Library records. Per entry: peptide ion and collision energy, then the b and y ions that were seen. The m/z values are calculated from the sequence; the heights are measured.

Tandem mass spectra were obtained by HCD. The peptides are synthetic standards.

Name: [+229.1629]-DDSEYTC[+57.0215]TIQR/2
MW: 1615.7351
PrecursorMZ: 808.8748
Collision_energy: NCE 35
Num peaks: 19
175.119 75 y1
303.178 15 y2
345.197 56 b1
416.262 11 y3
460.224 100 b2
517.309 12 y4
547.256 18 b3
676.299 73 b4
677.340 10 y5
778.388 21 y6
839.362 51 b5
940.410 28 b6
941.451 42 y7
1070.494 10 y8
1100.440 21 b7
1157.526 70 y9
1201.488 31 b8
1272.552 39 y10
1442.631 11 b10

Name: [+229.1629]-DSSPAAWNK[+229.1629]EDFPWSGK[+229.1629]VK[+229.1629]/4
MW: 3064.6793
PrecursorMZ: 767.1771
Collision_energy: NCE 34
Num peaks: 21
345.197 62 b1
376.276 62 y1
432.229 25 b2
445.315 25 y4²⁺
475.344 25 y2
488.831 25 y5²⁺
519.261 50 b3
630.397 62 y7²⁺
687.351 38 b5
703.932 88 y8²⁺
708.080 12 y12³⁺
708.388 25 b9²⁺
758.388 50 b6
761.445 12 y9²⁺
772.909 25 b10²⁺
830.423 100 b11²⁺
849.816 12 y16³⁺
889.624 12 y4
903.957 25 b12²⁺
976.656 12 y5
1259.788 12 y7

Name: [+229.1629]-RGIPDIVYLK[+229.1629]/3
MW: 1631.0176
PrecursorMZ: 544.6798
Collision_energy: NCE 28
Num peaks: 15
326.715 8 y3²⁺
327.218 2 b4²⁺
376.276 27 y1
384.732 100 b5²⁺
441.274 29 b6²⁺
489.360 27 y2
490.808 65 b7²⁺
572.340 24 b8²⁺
628.882 6 b9²⁺
652.423 20 y3
653.430 6 b4
751.492 4 y4
864.576 8 y5
881.541 4 b6
980.609 4 b7

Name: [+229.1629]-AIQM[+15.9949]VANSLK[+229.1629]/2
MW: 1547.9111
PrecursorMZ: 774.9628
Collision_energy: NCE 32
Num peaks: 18
301.207 100 b1
376.276 100 y1
414.291 94 b2
489.360 25 y2
542.350 75 b3
576.392 38 y3
689.385 25 b4
690.435 44 y4
761.472 81 y5
788.454 19 b5
859.491 12 b6
860.540 50 y6
973.534 12 b7
1007.576 12 y7
1060.566 6 b8
1135.634 12 y8
1173.650 12 b9
1248.718 6 y9

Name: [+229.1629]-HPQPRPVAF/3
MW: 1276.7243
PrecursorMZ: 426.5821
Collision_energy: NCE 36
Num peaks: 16
166.086 36 y1
184.118 4 b1²⁺
232.645 1 b2²⁺
296.674 8 b3²⁺
367.229 100 b1
423.251 8 b5²⁺
433.245 9 y4
464.282 3 b2
471.777 6 b6²⁺
521.311 22 b7²⁺
556.830 4 b8²⁺
589.346 3 y5
592.340 12 b3
686.398 96 y6
814.457 8 y7
911.510 5 y8

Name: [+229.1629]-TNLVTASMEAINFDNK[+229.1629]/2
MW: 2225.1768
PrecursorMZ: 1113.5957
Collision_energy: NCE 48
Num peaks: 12
331.218 36 b1
376.276 16 y1
445.261 100 b2
490.319 26 y2
558.345 60 b3
605.346 7 y3
657.413 32 b4
758.461 14 b5
829.498 9 b6
866.457 4 y5
916.530 9 b7
1176.613 4 b9

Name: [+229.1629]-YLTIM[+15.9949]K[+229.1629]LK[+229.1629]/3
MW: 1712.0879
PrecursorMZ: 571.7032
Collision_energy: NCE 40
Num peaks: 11
376.276 64 y1
393.234 100 b1
423.812 23 y3²⁺
489.360 41 y2
506.318 55 b2
553.872 14 y5²⁺
607.365 50 b3
660.938 5 y7²⁺
669.417 5 b7²⁺
720.449 23 b4
846.618 9 y3

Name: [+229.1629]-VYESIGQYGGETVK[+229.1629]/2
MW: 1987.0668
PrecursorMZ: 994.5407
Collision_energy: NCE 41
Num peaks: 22
329.239 100 b1
376.276 91 y1
475.344 23 y2
492.302 47 b2
576.392 25 y3
621.345 84 b3
705.434 5 y4
708.377 76 b4
762.456 9 y5
819.477 19 y6
821.461 16 b5
878.482 19 b6
982.541 13 y7
1006.541 18 b7
1110.599 2 y8
1167.621 10 y9
1169.604 3 b8
1226.625 2 b9
1280.705 1 y10
1283.647 2 b10
1367.737 2 y11
1412.690 2 b11

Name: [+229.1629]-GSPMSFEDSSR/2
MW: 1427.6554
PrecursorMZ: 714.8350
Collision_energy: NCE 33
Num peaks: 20
175.119 26 y1
262.151 5 y2
287.192 14 b1
349.183 100 y3
374.224 40 b2
464.210 23 y4
528.227 2 y9²⁺
593.253 2 y5
602.317 24 b4
689.349 26 b5
740.321 5 y6
827.353 10 y7
836.417 18 b6
958.393 5 y8
965.460 27 b7
1055.446 47 y9
1080.487 79 b8
1142.478 12 y10
1167.519 9 b9
1254.551 14 b10

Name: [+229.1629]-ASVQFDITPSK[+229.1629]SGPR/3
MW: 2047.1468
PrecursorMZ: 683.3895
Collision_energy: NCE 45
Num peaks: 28
175.119 21 y1
272.172 11 y2
301.207 51 b1
329.193 16 y3
387.245 6 y5²⁺
388.239 100 b2
416.225 16 y4
479.288 21 y7²⁺
487.308 91 b3
529.811 7 y8²⁺
586.353 10 y9²⁺
615.366 88 b4
643.867 1 y10²⁺
717.401 5 y11²⁺
762.435 11 b5
773.483 4 y5
781.430 3 y12²⁺
860.488 9 b12²⁺
877.462 98 b6
937.525 2 b14²⁺
957.568 59 y7
990.546 5 b7
1058.616 15 y8
1091.593 4 b8
1171.700 17 y9
1286.727 11 y10
1433.795 8 y11
1561.854 3 y12

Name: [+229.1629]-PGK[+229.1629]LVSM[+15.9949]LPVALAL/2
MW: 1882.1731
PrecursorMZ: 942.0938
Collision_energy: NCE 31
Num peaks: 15
203.139 3 y2
583.381 7 y6
594.365 13 b7²⁺
650.907 55 b8²⁺
699.433 7 b9²⁺
741.502 2 b3
748.967 54 b10²⁺
784.486 100 b11²⁺
841.028 49 b12²⁺
854.586 2 b4
876.547 25 b13²⁺
953.655 4 b5
1040.687 1 b6
1187.722 3 b7
1300.806 7 b8

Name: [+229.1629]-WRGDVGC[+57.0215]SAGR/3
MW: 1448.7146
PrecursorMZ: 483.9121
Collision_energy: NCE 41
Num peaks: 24
175.119 51 y1
232.140 12 y2
275.624 2 y5²⁺
286.679 14 b2²⁺
303.178 21 y3
315.190 4 b3²⁺
372.703 100 b4²⁺
390.210 47 y4
416.250 15 b1
422.237 7 b5²⁺
450.748 21 b6²⁺
517.743 8 y10²⁺
530.763 23 b7²⁺
550.240 24 y5
574.279 19 b8²⁺
607.262 74 y6
609.798 5 b9²⁺
706.330 51 y7
744.399 7 b4
821.357 6 y8
878.378 22 y9
900.489 3 b6
1034.480 2 y10
1060.520 1 b7